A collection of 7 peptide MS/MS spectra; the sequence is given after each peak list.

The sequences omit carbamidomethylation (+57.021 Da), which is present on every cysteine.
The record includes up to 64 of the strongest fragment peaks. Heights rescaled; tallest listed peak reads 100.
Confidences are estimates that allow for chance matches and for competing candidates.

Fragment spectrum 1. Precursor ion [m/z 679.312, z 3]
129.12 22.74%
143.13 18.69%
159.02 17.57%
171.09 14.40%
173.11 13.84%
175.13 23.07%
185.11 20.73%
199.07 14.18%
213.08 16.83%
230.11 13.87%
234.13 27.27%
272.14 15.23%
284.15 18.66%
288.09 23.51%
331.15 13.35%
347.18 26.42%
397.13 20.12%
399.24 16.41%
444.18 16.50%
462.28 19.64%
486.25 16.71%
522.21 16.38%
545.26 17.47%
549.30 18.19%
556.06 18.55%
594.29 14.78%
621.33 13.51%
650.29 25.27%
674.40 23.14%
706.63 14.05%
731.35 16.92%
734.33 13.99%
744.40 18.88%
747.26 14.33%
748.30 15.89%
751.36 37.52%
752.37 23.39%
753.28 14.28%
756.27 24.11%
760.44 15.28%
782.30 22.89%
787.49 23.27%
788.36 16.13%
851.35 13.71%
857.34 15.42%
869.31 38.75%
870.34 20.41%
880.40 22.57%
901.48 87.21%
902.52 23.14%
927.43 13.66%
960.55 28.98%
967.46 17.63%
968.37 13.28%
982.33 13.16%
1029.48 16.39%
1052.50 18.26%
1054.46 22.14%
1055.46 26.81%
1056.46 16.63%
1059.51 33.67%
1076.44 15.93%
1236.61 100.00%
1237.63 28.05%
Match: TGETESELLSSETTSDLSK with a sodium ion in place of a proton (+21.982 Da) (unlocalised)
Confidence in the match: 0.90
Neutral mass: 2034.914 Da
Assignments:
129.12 22.74% (y1-H2O)
143.13 18.69% (?)
159.02 17.57% (b2)
171.09 14.40% (?)
173.11 13.84% (?)
175.13 23.07% (?)
185.11 20.73% (?)
199.07 14.18% (?)
213.08 16.83% (?)
230.11 13.87% (?)
234.13 27.27% (y2)
272.14 15.23% (?)
284.15 18.66% (?)
288.09 23.51% (b3)
331.15 13.35% (?)
347.18 26.42% (y3)
397.13 20.12% (?)
399.24 16.41% (?)
444.18 16.50% (y4-H2O)
462.28 19.64% (y4)
486.25 16.71% (?)
522.21 16.38% (?)
545.26 17.47% (?)
549.30 18.19% (y5)
556.06 18.55% (?)
594.29 14.78% (?)
621.33 13.51% (?)
650.29 25.27% (y6)
674.40 23.14% (?)
706.63 14.05% (?)
731.35 16.92% (?)
734.33 13.99% (y7-NH3)
744.40 18.88% (b14(2+))
747.26 14.33% (?)
748.30 15.89% (?)
751.36 37.52% (y7)
752.37 23.39% (y7 iso1)
753.28 14.28% (?)
756.27 24.11% (b7)
760.44 15.28% (?)
782.30 22.89% (?)
787.49 23.27% (?)
788.36 16.13% (?)
851.35 13.71% (b8-H2O)
857.34 15.42% (?)
869.31 38.75% (b8)
870.34 20.41% (b8 iso1)
880.40 22.57% (y8)
901.48 87.21% (b17(2+))
902.52 23.14% (?)
927.43 13.66% (?)
960.55 28.98% (?)
967.46 17.63% (y9)
968.37 13.28% (y9 iso1)
982.33 13.16% (b9)
1029.48 16.39% (?)
1052.50 18.26% (?)
1054.46 22.14% (y10)
1055.46 26.81% (?)
1056.46 16.63% (?)
1059.51 33.67% (?)
1076.44 15.93% (?)
1236.61 100.00% (?)
1237.63 28.05% (?)

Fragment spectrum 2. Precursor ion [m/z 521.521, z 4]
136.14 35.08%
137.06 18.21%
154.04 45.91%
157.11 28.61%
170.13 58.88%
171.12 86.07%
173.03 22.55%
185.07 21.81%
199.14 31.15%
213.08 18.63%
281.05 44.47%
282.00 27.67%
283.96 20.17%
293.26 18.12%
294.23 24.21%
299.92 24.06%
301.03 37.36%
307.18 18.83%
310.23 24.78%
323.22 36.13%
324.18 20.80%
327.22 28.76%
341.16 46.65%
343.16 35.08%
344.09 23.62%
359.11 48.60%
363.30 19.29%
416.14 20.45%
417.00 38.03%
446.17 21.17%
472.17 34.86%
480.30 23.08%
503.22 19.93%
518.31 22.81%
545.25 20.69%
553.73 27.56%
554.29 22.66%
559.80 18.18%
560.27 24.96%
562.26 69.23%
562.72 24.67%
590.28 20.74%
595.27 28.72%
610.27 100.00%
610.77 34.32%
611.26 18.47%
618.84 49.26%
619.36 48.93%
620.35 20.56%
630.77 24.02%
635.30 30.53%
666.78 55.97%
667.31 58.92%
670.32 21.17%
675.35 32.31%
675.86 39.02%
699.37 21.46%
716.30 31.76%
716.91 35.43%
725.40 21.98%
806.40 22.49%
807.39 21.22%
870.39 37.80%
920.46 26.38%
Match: LGGDEYVLLAEKDILAIVN with a calcium ion in place of two protons (+37.947 Da) (unlocalised)
Confidence in the match: 0.90
Neutral mass: 2082.055 Da
Assignments:
136.14 35.08% (immonium Y)
137.06 18.21% (?)
154.04 45.91% (?)
157.11 28.61% (?)
170.13 58.88% (?)
171.12 86.07% (b2)
173.03 22.55% (?)
185.07 21.81% (?)
199.14 31.15% (?)
213.08 18.63% (?)
281.05 44.47% (?)
282.00 27.67% (?)
283.96 20.17% (?)
293.26 18.12% (?)
294.23 24.21% (?)
299.92 24.06% (?)
301.03 37.36% (?)
307.18 18.83% (?)
310.23 24.78% (?)
323.22 36.13% (?)
324.18 20.80% (?)
327.22 28.76% (y3-H2O)
341.16 46.65% (?)
343.16 35.08% (b4)
344.09 23.62% (?)
359.11 48.60% (?)
363.30 19.29% (?)
416.14 20.45% (y4)
417.00 38.03% (?)
446.17 21.17% (?)
472.17 34.86% (b5)
480.30 23.08% (?)
503.22 19.93% (?)
518.31 22.81% (?)
545.25 20.69% (?)
553.73 27.56% (?)
554.29 22.66% (?)
559.80 18.18% (?)
560.27 24.96% (?)
562.26 69.23% (y10(2+))
562.72 24.67% (?)
590.28 20.74% (?)
595.27 28.72% (?)
610.27 100.00% (?)
610.77 34.32% (?)
611.26 18.47% (?)
618.84 49.26% (y11(2+))
619.36 48.93% (?)
620.35 20.56% (?)
630.77 24.02% (?)
635.30 30.53% (b6)
666.78 55.97% (?)
667.31 58.92% (?)
670.32 21.17% (?)
675.35 32.31% (?)
675.86 39.02% (y12(2+))
699.37 21.46% (?)
716.30 31.76% (?)
716.91 35.43% (?)
725.40 21.98% (y13(2+))
806.40 22.49% (y14(2+))
807.39 21.22% (?)
870.39 37.80% (b16(2+))
920.46 26.38% (?)

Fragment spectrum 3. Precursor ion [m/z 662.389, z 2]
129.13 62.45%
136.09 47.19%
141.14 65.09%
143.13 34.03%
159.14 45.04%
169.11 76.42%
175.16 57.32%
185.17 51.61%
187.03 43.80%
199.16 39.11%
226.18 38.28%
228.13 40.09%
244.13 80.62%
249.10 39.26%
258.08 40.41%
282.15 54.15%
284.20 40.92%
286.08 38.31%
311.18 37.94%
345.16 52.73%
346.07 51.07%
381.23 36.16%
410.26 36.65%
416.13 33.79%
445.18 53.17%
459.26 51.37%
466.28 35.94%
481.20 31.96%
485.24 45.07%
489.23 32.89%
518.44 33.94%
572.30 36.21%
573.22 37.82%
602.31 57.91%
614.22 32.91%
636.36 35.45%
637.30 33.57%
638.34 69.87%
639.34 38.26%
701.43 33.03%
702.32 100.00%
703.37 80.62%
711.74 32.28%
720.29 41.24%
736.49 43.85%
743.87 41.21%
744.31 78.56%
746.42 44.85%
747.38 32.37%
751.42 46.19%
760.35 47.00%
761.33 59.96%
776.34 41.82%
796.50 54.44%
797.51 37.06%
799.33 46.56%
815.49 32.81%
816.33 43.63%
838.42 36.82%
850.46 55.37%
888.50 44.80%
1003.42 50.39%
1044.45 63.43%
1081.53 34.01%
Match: PAIGAVLPTM(ox)IPK
Confidence in the match: 0.85
Modified residues: oxidation on M10
Formula: C61H106N14O16S
Cleavages seen: 6 of 12
Neutral mass: 1322.763 Da
Assignments:
129.13 62.45% (?)
136.09 47.19% (?)
141.14 65.09% (a2)
143.13 34.03% (?)
159.14 45.04% (?)
169.11 76.42% (b2)
175.16 57.32% (?)
185.17 51.61% (?)
187.03 43.80% (?)
199.16 39.11% (?)
226.18 38.28% (y2-H2O)
228.13 40.09% (?)
244.13 80.62% (y2)
249.10 39.26% (?)
258.08 40.41% (?)
282.15 54.15% (b3)
284.20 40.92% (?)
286.08 38.31% (?)
311.18 37.94% (?)
345.16 52.73% (?)
346.07 51.07% (?)
381.23 36.16% (?)
410.26 36.65% (b5)
416.13 33.79% (?)
445.18 53.17% (?)
459.26 51.37% (?)
466.28 35.94% (?)
481.20 31.96% (?)
485.24 45.07% (?)
489.23 32.89% (?)
518.44 33.94% (?)
572.30 36.21% (?)
573.22 37.82% (?)
602.31 57.91% (?)
614.22 32.91% (?)
636.36 35.45% (?)
637.30 33.57% (?)
638.34 69.87% (?)
639.34 38.26% (?)
701.43 33.03% (?)
702.32 100.00% (y6)
703.37 80.62% (?)
711.74 32.28% (?)
720.29 41.24% (?)
736.49 43.85% (?)
743.87 41.21% (?)
744.31 78.56% (?)
746.42 44.85% (?)
747.38 32.37% (?)
751.42 46.19% (?)
760.35 47.00% (?)
761.33 59.96% (?)
776.34 41.82% (?)
796.50 54.44% (?)
797.51 37.06% (?)
799.33 46.56% (?)
815.49 32.81% (y7)
816.33 43.63% (?)
838.42 36.82% (?)
850.46 55.37% (?)
888.50 44.80% (?)
1003.42 50.39% (?)
1044.45 63.43% (?)
1081.53 34.01% (?)

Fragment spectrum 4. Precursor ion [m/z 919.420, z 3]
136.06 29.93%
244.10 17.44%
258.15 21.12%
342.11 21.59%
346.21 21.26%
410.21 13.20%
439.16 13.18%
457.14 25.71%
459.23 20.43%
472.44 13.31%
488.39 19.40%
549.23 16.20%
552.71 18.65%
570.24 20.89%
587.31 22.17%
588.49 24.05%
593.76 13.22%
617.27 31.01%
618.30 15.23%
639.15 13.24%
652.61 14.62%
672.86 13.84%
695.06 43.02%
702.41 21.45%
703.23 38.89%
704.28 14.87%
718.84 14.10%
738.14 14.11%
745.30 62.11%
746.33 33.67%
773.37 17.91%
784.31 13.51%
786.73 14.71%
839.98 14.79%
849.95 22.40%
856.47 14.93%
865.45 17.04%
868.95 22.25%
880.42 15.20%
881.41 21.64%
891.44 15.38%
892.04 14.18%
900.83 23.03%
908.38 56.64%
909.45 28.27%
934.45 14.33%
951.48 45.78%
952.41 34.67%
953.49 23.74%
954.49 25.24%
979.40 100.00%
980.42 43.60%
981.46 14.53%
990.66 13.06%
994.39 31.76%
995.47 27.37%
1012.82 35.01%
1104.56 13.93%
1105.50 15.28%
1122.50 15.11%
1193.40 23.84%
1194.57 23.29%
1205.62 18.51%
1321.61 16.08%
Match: RMTVEQYAPEDN(deam)QAQEYDQLAQK
Confidence in the match: 0.85
Lower-ranked matches: RMTVEQYAPEDNQ(deam)AQEYDQLAQK (prob. 0.10)
Positional isomers that this scan does not fully resolve.
Modified residues: deamidation on N12
Formula: C116H178N32O44S
Cleavages seen: 13 of 22
Neutral mass: 2755.238 Da
Assignments (top candidate):
136.06 29.93% (immonium Y)
244.10 17.44% (?)
258.15 21.12% (?)
342.11 21.59% (?)
346.21 21.26% (y3)
410.21 13.20% (?)
439.16 13.18% (?)
457.14 25.71% (?)
459.23 20.43% (y4)
472.44 13.31% (?)
488.39 19.40% (?)
549.23 16.20% (?)
552.71 18.65% (?)
570.24 20.89% (y5-NH3)
587.31 22.17% (y5)
588.49 24.05% (?)
593.76 13.22% (?)
617.27 31.01% (b5)
618.30 15.23% (b5 iso1)
639.15 13.24% (?)
652.61 14.62% (?)
672.86 13.84% (?)
695.06 43.02% (?)
702.41 21.45% (y6)
703.23 38.89% (?)
704.28 14.87% (?)
718.84 14.10% (?)
738.14 14.11% (?)
745.30 62.11% (b6)
746.33 33.67% (b6 iso1)
773.37 17.91% (b13-H2O(2+))
784.31 13.51% (?)
786.73 14.71% (?)
839.98 14.79% (?)
849.95 22.40% (?)
856.47 14.93% (?)
865.45 17.04% (y7)
868.95 22.25% (?)
880.42 15.20% (a7 or y15-H2O(2+))
881.41 21.64% (?)
891.44 15.38% (b7-NH3)
892.04 14.18% (?)
900.83 23.03% (?)
908.38 56.64% (b7)
909.45 28.27% (b7 iso1)
934.45 14.33% (?)
951.48 45.78% (?)
952.41 34.67% (?)
953.49 23.74% (?)
954.49 25.24% (?)
979.40 100.00% (b8)
980.42 43.60% (b8 iso1)
981.46 14.53% (?)
990.66 13.06% (?)
994.39 31.76% (y8)
995.47 27.37% (?)
1012.82 35.01% (?)
1104.56 13.93% (?)
1105.50 15.28% (y9-NH3)
1122.50 15.11% (y9)
1193.40 23.84% (y10)
1194.57 23.29% (?)
1205.62 18.51% (?)
1321.61 16.08% (y11)

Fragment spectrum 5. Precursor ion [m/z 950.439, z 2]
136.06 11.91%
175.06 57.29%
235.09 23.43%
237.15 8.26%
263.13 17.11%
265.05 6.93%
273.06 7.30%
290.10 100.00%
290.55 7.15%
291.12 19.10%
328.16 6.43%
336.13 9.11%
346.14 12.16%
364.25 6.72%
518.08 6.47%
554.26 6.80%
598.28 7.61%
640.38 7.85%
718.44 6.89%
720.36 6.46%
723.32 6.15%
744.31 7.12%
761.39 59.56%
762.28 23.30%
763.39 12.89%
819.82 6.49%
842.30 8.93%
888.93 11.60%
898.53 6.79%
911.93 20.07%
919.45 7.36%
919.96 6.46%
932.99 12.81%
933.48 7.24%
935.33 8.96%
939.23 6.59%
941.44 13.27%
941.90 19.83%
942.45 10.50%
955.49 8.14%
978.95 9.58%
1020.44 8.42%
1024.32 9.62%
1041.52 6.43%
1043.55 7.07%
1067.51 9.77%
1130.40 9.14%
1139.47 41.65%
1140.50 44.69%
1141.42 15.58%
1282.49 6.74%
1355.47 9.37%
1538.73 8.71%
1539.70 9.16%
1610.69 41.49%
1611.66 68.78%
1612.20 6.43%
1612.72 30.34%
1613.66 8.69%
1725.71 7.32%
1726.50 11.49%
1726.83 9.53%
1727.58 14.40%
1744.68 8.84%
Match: YVTYAIFSGDGSVLDDR with a sodium ion in place of a proton (+21.982 Da); the site is not settled
Confidence in the match: 0.90
Neutral mass: 1898.863 Da
Assignments:
136.06 11.91% (?)
175.06 57.29% (y1)
235.09 23.43% (a2)
237.15 8.26% (?)
263.13 17.11% (b2)
265.05 6.93% (?)
273.06 7.30% (y2-NH3)
290.10 100.00% (y2)
290.55 7.15% (?)
291.12 19.10% (?)
328.16 6.43% (?)
336.13 9.11% (a3)
346.14 12.16% (b3-H2O)
364.25 6.72% (b3)
518.08 6.47% (y4)
554.26 6.80% (?)
598.28 7.61% (b5)
640.38 7.85% (?)
718.44 6.89% (?)
720.36 6.46% (?)
723.32 6.15% (?)
744.31 7.12% (y7-NH3)
761.39 59.56% (y7)
762.28 23.30% (y7 iso1)
763.39 12.89% (?)
819.82 6.49% (y15(2+))
842.30 8.93% (?)
888.93 11.60% (?)
898.53 6.79% (y8)
911.93 20.07% (?)
919.45 7.36% (?)
919.96 6.46% (?)
932.99 12.81% (?)
933.48 7.24% (?)
935.33 8.96% (?)
939.23 6.59% (?)
941.44 13.27% (prec-H2O(2+))
941.90 19.83% (?)
942.45 10.50% (?)
955.49 8.14% (y9)
978.95 9.58% (?)
1020.44 8.42% (?)
1024.32 9.62% (y10-H2O)
1041.52 6.43% (?)
1043.55 7.07% (?)
1067.51 9.77% (?)
1130.40 9.14% (?)
1139.47 41.65% (b10)
1140.50 44.69% (?)
1141.42 15.58% (?)
1282.49 6.74% (?)
1355.47 9.37% (?)
1538.73 8.71% (?)
1539.70 9.16% (?)
1610.69 41.49% (b15)
1611.66 68.78% (?)
1612.20 6.43% (?)
1612.72 30.34% (?)
1613.66 8.69% (?)
1725.71 7.32% (b16)
1726.50 11.49% (?)
1726.83 9.53% (?)
1727.58 14.40% (?)
1744.68 8.84% (?)

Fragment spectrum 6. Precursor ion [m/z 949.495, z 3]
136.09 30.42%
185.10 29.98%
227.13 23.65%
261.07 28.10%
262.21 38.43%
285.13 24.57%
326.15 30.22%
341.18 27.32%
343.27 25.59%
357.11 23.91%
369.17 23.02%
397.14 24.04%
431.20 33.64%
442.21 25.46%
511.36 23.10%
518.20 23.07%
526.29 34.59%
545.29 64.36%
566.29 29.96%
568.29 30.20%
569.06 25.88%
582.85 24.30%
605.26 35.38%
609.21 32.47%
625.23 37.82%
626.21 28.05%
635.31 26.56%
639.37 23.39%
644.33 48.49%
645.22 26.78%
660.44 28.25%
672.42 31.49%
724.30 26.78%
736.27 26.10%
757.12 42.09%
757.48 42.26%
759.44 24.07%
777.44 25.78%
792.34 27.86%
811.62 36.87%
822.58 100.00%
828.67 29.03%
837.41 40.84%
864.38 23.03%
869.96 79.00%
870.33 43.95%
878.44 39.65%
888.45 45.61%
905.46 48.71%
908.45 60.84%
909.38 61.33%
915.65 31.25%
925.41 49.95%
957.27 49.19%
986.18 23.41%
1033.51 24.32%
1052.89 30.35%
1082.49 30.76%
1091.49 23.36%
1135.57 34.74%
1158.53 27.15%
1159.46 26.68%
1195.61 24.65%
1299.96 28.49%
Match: PVEMPAPEGINIAVENNTNVIVNGINK
Confidence in the match: 0.90
Modified residues: none
Formula: C123H204N34O41S
Cleavages seen: 13 of 26
Neutral mass: 2845.463 Da
Assignments:
136.09 30.42% (?)
185.10 29.98% (?)
227.13 23.65% (?)
261.07 28.10% (y2)
262.21 38.43% (?)
285.13 24.57% (?)
326.15 30.22% (b3)
341.18 27.32% (?)
343.27 25.59% (?)
357.11 23.91% (y3-NH3)
369.17 23.02% (?)
397.14 24.04% (?)
431.20 33.64% (y4)
442.21 25.46% (?)
511.36 23.10% (b10(2+))
518.20 23.07% (?)
526.29 34.59% (?)
545.29 64.36% (y5)
566.29 29.96% (?)
568.29 30.20% (?)
569.06 25.88% (?)
582.85 24.30% (?)
605.26 35.38% (?)
609.21 32.47% (?)
625.23 37.82% (b6)
626.21 28.05% (?)
635.31 26.56% (?)
639.37 23.39% (?)
644.33 48.49% (y6)
645.22 26.78% (y6 iso1)
660.44 28.25% (b13(2+))
672.42 31.49% (?)
724.30 26.78% (?)
736.27 26.10% (?)
757.12 42.09% (?)
757.48 42.26% (y7)
759.44 24.07% (?)
777.44 25.78% (?)
792.34 27.86% (?)
811.62 36.87% (?)
822.58 100.00% (b16-H2O(2+))
828.67 29.03% (?)
837.41 40.84% (?)
864.38 23.03% (?)
869.96 79.00% (?)
870.33 43.95% (?)
878.44 39.65% (?)
888.45 45.61% (b17(2+))
905.46 48.71% (?)
908.45 60.84% (b9)
909.38 61.33% (?)
915.65 31.25% (?)
925.41 49.95% (?)
957.27 49.19% (?)
986.18 23.41% (?)
1033.51 24.32% (?)
1052.89 30.35% (?)
1082.49 30.76% (?)
1091.49 23.36% (?)
1135.57 34.74% (b11)
1158.53 27.15% (?)
1159.46 26.68% (?)
1195.61 24.65% (y23(2+))
1299.96 28.49% (?)

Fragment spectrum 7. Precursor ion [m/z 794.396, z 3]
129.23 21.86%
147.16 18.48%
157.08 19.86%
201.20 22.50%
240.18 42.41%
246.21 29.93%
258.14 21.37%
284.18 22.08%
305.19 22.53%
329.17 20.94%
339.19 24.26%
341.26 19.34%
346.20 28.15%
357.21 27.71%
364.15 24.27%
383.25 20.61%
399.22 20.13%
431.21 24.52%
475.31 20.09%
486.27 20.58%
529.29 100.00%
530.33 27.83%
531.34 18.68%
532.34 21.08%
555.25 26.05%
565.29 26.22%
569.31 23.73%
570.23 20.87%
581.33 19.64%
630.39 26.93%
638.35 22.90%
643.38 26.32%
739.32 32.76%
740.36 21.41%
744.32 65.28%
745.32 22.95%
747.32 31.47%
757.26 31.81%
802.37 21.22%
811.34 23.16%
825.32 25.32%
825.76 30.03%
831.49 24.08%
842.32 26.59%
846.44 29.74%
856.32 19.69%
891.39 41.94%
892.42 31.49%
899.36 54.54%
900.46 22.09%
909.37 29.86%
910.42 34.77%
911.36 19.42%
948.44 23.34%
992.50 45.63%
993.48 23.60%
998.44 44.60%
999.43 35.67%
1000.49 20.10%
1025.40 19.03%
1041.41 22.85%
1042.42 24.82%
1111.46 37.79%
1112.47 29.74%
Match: DPKEEENLSNLLVCTYGLTGK with an M+1 precursor
Confidence in the match: 0.99
Modified residues: only the fixed ones
Formula: C102H166N26O37S
Cleavages seen: 12 of 20
Neutral mass: 2380.166 Da (M+1 peak)
Assignments:
129.23 21.86% (?)
147.16 18.48% (y1)
157.08 19.86% (?)
201.20 22.50% (?)
240.18 42.41% (?)
246.21 29.93% (?)
258.14 21.37% (?)
284.18 22.08% (?)
305.19 22.53% (y3)
329.17 20.94% (?)
339.19 24.26% (?)
341.26 19.34% (b3)
346.20 28.15% (?)
357.21 27.71% (?)
364.15 24.27% (?)
383.25 20.61% (?)
399.22 20.13% (?)
431.21 24.52% (?)
475.31 20.09% (y5)
486.27 20.58% (?)
529.29 100.00% (?)
530.33 27.83% (?)
531.34 18.68% (?)
532.34 21.08% (?)
555.25 26.05% (?)
565.29 26.22% (?)
569.31 23.73% (?)
570.23 20.87% (?)
581.33 19.64% (?)
630.39 26.93% (?)
638.35 22.90% (y6)
643.38 26.32% (?)
739.32 32.76% (y7)
740.36 21.41% (?)
744.32 65.28% (?)
745.32 22.95% (?)
747.32 31.47% (?)
757.26 31.81% (?)
802.37 21.22% (?)
811.34 23.16% (?)
825.32 25.32% (b7-NH3)
825.76 30.03% (?)
831.49 24.08% (?)
842.32 26.59% (b7)
846.44 29.74% (?)
856.32 19.69% (?)
891.39 41.94% (y16(2+))
892.42 31.49% (?)
899.36 54.54% (y8)
900.46 22.09% (y8 iso1)
909.37 29.86% (?)
910.42 34.77% (?)
911.36 19.42% (?)
948.44 23.34% (?)
992.50 45.63% (?)
993.48 23.60% (?)
998.44 44.60% (y9)
999.43 35.67% (y9 iso1)
1000.49 20.10% (?)
1025.40 19.03% (b9-NH3)
1041.41 22.85% (?)
1042.42 24.82% (b9)
1111.46 37.79% (y10)
1112.47 29.74% (y10 iso1)

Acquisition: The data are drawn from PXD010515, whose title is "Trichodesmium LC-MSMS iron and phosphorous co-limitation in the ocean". Biological source: Trichodesmium erythraeum IMS101. Recorded for this sample: strain: IMS101. Digestion enzyme: trypsin. Tandem mass spectra were obtained on Orbitrap Fusion. Low-resolution MS/MS; allow 0.5 m/z on fragment masses.